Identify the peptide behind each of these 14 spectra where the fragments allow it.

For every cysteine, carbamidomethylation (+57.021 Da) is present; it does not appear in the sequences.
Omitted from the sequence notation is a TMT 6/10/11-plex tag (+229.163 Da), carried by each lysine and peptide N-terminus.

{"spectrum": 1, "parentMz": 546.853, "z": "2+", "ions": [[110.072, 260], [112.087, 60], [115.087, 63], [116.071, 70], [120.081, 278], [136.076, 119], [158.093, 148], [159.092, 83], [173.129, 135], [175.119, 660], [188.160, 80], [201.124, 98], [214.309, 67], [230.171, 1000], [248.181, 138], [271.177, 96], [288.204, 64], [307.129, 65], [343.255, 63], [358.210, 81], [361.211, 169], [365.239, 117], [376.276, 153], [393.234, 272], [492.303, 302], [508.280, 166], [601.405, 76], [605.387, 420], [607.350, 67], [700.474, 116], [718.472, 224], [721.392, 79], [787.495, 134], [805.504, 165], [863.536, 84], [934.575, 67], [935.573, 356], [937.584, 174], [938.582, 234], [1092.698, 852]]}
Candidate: YVLLSIR
Match confidence: high
From protein: Prolyl endopeptidase (PREP, P48147); Taxon: Homo sapiens
Fragment ions:
m/z 230.171: tag ion
m/z 1092.698: prec+
m/z 175.119: y1+
m/z 605.387: b3+
m/z 492.303: b2+
m/z 393.234: b1+
m/z 718.472: b4+
m/z 805.504: b5+
m/z 158.093: y1-NH3+
m/z 787.495: b5-H2O+
m/z 136.076: Imm-Y
m/z 365.239: a1+
m/z 700.474: y6+
m/z 271.177: y2-NH3+
m/z 358.210: y3-NH3+
m/z 601.405: y5+
m/z 288.204: y2+
m/z 112.087: Imm-R-NH3

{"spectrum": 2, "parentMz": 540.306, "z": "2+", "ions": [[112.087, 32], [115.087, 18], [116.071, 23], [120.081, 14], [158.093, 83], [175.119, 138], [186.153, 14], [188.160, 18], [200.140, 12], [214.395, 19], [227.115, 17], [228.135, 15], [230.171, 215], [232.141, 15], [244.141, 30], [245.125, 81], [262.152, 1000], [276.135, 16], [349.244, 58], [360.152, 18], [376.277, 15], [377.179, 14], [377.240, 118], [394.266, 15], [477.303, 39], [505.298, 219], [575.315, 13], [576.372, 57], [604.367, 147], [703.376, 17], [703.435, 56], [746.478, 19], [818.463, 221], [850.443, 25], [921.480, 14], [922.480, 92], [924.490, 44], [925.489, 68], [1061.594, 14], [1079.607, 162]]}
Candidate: FQVVDSR
Match confidence: moderate
Fragment ions:
m/z 262.152: y2+
m/z 818.463: b5+
m/z 505.298: b2+
m/z 230.171: tag ion
m/z 1079.607: prec+
m/z 604.367: b3+
m/z 175.119: y1+
m/z 377.240: b1+
m/z 158.093: y1-NH3+
m/z 245.125: y2-NH3+
m/z 349.244: a1+
m/z 576.372: a3+
m/z 703.435: b4+
m/z 477.303: a2+
m/z 112.087: Imm-R-NH3
m/z 244.141: y2-H2O+
m/z 360.152: y3-NH3+
m/z 703.376: y6+
m/z 228.135: int QV
m/z 120.081: Imm-F
m/z 377.179: y3+
m/z 575.315: y5+
m/z 200.140: int QV-CO

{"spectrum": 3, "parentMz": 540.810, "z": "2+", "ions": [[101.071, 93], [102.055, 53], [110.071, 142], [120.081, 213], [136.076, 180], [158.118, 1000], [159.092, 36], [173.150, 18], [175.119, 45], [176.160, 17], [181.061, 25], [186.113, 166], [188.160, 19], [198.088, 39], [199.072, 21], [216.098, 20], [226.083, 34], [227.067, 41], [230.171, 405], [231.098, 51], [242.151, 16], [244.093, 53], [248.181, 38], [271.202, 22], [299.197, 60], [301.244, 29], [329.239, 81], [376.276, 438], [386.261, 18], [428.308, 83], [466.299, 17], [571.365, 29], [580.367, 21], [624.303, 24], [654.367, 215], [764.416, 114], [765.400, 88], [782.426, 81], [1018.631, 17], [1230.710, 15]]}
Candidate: no reliable match

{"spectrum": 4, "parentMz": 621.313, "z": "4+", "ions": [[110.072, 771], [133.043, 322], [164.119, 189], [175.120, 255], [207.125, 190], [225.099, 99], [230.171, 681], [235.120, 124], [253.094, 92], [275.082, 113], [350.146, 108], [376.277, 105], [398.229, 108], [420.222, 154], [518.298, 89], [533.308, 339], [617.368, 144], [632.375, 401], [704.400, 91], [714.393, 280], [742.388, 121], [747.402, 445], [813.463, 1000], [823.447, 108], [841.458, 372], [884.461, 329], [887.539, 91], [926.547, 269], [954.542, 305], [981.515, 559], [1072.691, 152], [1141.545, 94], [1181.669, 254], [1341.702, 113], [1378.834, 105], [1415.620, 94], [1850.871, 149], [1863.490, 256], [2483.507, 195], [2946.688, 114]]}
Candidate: unassigned

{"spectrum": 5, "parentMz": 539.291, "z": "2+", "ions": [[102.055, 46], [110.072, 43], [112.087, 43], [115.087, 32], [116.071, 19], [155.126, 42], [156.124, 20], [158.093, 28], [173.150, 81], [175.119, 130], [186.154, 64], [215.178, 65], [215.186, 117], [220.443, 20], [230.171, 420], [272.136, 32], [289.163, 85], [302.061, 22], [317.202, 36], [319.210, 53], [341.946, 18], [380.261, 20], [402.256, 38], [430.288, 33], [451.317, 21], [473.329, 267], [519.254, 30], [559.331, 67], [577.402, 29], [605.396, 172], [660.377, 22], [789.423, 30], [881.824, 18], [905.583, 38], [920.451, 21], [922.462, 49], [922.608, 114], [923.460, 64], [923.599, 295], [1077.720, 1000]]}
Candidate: SLETENR
Match confidence: high
From protein: Keratin, type I cytoskeletal 18 (KRT18, P05783); Taxon: Homo sapiens
Fragment ions:
m/z 230.171: tag ion
m/z 175.119: y1+
m/z 289.163: y2+
m/z 559.331: b3+
m/z 102.055: Imm-E
m/z 112.087: Imm-R-NH3
m/z 317.202: b1+
m/z 430.288: b2+
m/z 272.136: y2-NH3+
m/z 789.423: b5+
m/z 519.254: y4+
m/z 158.093: y1-NH3+
m/z 660.377: b4+

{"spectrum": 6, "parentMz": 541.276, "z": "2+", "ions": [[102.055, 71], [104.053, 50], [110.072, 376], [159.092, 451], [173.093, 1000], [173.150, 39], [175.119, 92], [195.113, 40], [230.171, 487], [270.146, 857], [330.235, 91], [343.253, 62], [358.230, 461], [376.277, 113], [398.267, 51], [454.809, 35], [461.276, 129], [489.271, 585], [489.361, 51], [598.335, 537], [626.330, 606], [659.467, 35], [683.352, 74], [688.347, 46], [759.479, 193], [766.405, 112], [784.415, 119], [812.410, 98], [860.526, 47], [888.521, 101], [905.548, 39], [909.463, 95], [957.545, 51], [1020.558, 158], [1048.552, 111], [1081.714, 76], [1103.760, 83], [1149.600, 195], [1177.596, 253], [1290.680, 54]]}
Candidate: no reliable match

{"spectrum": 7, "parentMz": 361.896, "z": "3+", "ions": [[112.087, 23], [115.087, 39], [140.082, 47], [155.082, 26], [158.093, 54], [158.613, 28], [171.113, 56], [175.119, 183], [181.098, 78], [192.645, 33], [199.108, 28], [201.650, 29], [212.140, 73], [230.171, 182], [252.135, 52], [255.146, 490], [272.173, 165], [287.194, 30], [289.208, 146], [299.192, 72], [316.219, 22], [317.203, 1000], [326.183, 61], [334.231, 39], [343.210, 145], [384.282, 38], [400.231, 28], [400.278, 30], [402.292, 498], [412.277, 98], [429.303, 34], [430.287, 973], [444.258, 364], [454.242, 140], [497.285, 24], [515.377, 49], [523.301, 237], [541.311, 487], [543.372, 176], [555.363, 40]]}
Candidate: SILPTAPR
Match confidence: very high
From protein: Eukaryotic translation initiation factor 4B (EIF4B, P23588); Taxon: Homo sapiens
Fragment ions:
m/z 317.203: b1+
m/z 430.287: b2+
m/z 402.292: a2+
m/z 255.146: y2-NH3+
m/z 541.311: y5+
m/z 444.258: y4+
m/z 523.301: y5-H2O+
m/z 175.119: y1+
m/z 230.171: tag ion
m/z 543.372: b3+
m/z 272.173: y2+
m/z 289.208: a1+
m/z 343.210: y3+
m/z 412.277: b2-H2O+
m/z 181.098: int PT-H2O
m/z 326.183: y3-NH3+
m/z 171.113: int PT-CO
m/z 158.093: y1-NH3+
m/z 515.377: a3+
m/z 199.108: int PT
m/z 112.087: Imm-R-NH3

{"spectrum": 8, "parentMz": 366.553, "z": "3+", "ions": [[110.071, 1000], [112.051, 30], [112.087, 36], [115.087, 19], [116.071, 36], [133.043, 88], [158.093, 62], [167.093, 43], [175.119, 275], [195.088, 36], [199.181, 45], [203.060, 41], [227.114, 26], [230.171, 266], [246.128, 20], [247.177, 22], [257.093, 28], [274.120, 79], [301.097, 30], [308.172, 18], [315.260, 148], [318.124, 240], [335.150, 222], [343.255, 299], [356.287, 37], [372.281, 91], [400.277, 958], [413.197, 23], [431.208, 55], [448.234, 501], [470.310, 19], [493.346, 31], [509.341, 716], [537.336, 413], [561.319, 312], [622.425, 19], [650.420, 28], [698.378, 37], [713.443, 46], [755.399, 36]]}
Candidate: LGHLLCR
Match confidence: high
From protein: Integrator complex subunit 1 (INTS1, Q8N201); Taxon: Homo sapiens
Fragment ions:
m/z 110.071: Imm-H
m/z 400.277: b2+
m/z 509.341: a3+
m/z 448.234: y3+
m/z 537.336: b3+
m/z 561.319: y4+
m/z 343.255: b1+
m/z 175.119: y1+
m/z 230.171: tag ion
m/z 318.124: y2-NH3+
m/z 335.150: y2+
m/z 315.260: a1+
m/z 372.281: a2+
m/z 133.043: Imm-C(cam)
m/z 274.120: int LC
m/z 158.093: y1-NH3+
m/z 431.208: y3-NH3+
m/z 167.093: int GH-CO
m/z 698.378: y5+
m/z 195.088: int GH
m/z 112.087: Imm-R-NH3
m/z 755.399: y6+
m/z 650.420: b4+
m/z 246.128: int LC-CO
m/z 622.425: a4+
m/z 308.172: int GHL

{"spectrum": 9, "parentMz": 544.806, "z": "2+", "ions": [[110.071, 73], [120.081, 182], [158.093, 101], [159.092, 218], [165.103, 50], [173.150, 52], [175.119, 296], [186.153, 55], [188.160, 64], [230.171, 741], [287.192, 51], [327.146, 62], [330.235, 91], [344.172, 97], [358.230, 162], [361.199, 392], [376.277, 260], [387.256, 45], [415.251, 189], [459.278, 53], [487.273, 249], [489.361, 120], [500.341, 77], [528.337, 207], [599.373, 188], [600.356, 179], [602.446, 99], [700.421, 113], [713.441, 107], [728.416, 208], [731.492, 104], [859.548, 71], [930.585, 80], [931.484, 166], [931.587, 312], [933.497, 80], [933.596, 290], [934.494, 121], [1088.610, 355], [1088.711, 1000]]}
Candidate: GQLAEWR
Match confidence: high
From protein: Immunity-related GTPase family Q protein (IRGQ, Q8WZA9); Taxon: Homo sapiens
Fragment ions:
m/z 230.171: tag ion
m/z 361.199: y2+
m/z 1088.610: prec+
m/z 175.119: y1+
m/z 159.092: Imm-W
m/z 728.416: b5+
m/z 528.337: b3+
m/z 415.251: b2+
m/z 599.373: b4+
m/z 700.421: a5+
m/z 158.093: y1-NH3+
m/z 344.172: y2-NH3+
m/z 500.341: a3+
m/z 287.192: b1+
m/z 387.256: a2+

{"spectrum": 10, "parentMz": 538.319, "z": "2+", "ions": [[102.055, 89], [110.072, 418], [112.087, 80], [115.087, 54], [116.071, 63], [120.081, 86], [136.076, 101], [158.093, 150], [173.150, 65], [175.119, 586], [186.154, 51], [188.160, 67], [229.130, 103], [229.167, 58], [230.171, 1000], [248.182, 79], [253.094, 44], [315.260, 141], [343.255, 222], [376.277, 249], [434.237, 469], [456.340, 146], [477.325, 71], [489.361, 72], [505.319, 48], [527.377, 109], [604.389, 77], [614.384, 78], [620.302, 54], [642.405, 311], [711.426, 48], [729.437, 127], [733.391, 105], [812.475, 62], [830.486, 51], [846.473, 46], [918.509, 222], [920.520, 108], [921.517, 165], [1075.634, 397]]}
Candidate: LLADSTAR
Match confidence: high
From protein: Talin-2 (TLN2, Q9Y4G6); Taxon: Homo sapiens
Fragment ions:
m/z 230.171: tag ion
m/z 175.119: y1+
m/z 434.237: y4+
m/z 1075.634: prec+
m/z 642.405: b4+
m/z 343.255: b1+
m/z 158.093: y1-NH3+
m/z 456.340: b2+
m/z 315.260: a1+
m/z 729.437: b5+
m/z 527.377: b3+
m/z 733.391: y7+
m/z 229.130: y2-NH3+
m/z 112.087: Imm-R-NH3
m/z 812.475: b6-H2O+
m/z 620.302: y6+
m/z 830.486: b6+
m/z 711.426: b5-H2O+

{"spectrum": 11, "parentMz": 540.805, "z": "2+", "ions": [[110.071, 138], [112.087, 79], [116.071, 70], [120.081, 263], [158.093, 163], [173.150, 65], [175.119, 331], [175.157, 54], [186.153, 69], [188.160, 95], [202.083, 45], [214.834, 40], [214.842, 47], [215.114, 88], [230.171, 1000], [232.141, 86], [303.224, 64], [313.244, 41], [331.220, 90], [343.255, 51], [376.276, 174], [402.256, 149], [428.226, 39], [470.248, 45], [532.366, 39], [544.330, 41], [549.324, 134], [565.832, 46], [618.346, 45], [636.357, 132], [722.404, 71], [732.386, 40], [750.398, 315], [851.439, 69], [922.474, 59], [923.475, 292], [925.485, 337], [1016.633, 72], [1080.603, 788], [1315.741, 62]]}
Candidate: TAFSNVGR
Match confidence: high
From protein: Translation initiation factor IF-3, mitochondrial (MTIF3, Q9H2K0); Taxon: Homo sapiens
Fragment ions:
m/z 230.171: tag ion
m/z 1080.603: prec+
m/z 175.119: y1+
m/z 750.398: b5+
m/z 120.081: Imm-F
m/z 158.093: y1-NH3+
m/z 402.256: b2+
m/z 549.324: b3+
m/z 636.357: b4+
m/z 331.220: b1+
m/z 215.114: y2-NH3+
m/z 232.141: y2+
m/z 112.087: Imm-R-NH3
m/z 722.404: a5+
m/z 303.224: a1+
m/z 618.346: b4-H2O+
m/z 732.386: b5-H2O+
m/z 428.226: y4-NH3+

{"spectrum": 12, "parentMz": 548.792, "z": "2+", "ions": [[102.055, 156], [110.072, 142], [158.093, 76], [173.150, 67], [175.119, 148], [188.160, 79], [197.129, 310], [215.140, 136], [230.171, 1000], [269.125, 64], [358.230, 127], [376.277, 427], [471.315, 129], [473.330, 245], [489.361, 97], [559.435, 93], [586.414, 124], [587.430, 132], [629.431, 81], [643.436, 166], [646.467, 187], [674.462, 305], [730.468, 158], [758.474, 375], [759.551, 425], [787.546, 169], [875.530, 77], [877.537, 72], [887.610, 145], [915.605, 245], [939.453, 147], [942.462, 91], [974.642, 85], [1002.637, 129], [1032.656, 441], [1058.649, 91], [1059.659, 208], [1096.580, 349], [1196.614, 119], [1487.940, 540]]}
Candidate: unknown

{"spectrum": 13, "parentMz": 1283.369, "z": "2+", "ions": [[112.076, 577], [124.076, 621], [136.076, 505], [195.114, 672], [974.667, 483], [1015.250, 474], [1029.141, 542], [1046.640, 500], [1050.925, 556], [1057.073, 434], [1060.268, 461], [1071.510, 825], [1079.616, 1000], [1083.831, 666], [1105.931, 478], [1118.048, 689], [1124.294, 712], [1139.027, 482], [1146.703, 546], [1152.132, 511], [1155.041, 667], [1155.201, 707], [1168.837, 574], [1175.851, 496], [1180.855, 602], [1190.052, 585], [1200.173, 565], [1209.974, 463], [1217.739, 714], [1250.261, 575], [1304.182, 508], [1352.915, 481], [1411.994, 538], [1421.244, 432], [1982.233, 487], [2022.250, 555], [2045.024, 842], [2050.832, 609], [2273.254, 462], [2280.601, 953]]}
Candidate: KPLTPKPKRVQK
Match confidence: low
Fragment ions:
m/z 1352.915: b6+

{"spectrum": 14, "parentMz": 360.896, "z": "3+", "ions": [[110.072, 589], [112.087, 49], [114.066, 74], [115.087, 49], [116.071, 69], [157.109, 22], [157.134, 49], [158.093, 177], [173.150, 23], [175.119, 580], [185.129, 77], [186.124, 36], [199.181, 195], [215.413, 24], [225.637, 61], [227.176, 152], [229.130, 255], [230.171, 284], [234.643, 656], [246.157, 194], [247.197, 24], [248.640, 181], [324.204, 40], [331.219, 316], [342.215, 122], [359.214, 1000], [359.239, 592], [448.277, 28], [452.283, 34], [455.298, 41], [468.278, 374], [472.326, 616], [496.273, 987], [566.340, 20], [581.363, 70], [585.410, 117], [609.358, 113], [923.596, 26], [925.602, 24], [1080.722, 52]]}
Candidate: EHLLLAR
Match confidence: high
From protein: Elongation factor Tu, mitochondrial (TUFM, P49411); Taxon: Homo sapiens
Fragment ions:
m/z 359.214: b1+
m/z 496.273: b2+
m/z 472.326: y4+
m/z 359.239: y3+
m/z 110.072: Imm-H
m/z 175.119: y1+
m/z 468.278: a2+
m/z 331.219: a1+
m/z 230.171: tag ion
m/z 229.130: y2-NH3+
m/z 199.181: int LL-CO
m/z 246.157: y2+
m/z 248.640: b2++
m/z 158.093: y1-NH3+
m/z 227.176: int LL
m/z 342.215: y3-NH3+
m/z 585.410: y5+
m/z 609.358: b3+
m/z 185.129: int LA
m/z 581.363: a3+
m/z 157.134: int LA-CO
m/z 112.087: Imm-R-NH3
m/z 455.298: y4-NH3+
m/z 157.109: y1-H2O+

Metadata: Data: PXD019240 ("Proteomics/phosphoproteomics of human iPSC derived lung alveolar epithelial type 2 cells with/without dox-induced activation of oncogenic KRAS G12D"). Species of origin: Homo sapiens. enzyme=trypsin. MS/MS acquired on Q Exactive HF-X. Fragments with a clear isotope pattern were recalculated as singly charged ions.